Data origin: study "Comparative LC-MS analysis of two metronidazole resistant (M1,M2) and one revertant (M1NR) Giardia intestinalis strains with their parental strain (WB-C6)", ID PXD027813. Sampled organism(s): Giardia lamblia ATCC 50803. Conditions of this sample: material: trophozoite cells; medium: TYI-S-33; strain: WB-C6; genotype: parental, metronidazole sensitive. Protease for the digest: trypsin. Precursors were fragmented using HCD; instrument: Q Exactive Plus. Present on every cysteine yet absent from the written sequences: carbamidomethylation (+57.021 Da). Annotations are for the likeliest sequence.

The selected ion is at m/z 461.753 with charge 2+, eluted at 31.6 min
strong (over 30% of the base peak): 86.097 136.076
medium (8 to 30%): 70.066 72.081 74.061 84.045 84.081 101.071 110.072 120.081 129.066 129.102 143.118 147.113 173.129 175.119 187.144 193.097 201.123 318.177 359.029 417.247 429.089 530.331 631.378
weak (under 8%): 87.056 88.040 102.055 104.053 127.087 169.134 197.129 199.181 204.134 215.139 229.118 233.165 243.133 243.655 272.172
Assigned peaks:
  72.081 immonium V
  74.061 immonium T
  84.081 immonium K-NH3
  86.097 immonium L/I
  87.056 immonium N
  101.071 a2
  129.066 b2
  129.102 y1-H2O
  136.076 immonium Y
  147.113 y1
  187.144 int(TL-CO)
  197.129 int(TL-H2O)
  204.134 y2
  215.139 int(TL)
  318.177 y3
  417.247 y4
  530.331 y5
  631.378 y6
Candidates, best first:
1) AGYTLVNGK, probability 0.99
Modifications: none
Molecular formula: C41H67N11O13
Explained intensity: 60%
Protein's organism: Giardia intestinalis
Measured neutral mass: 921.491 Da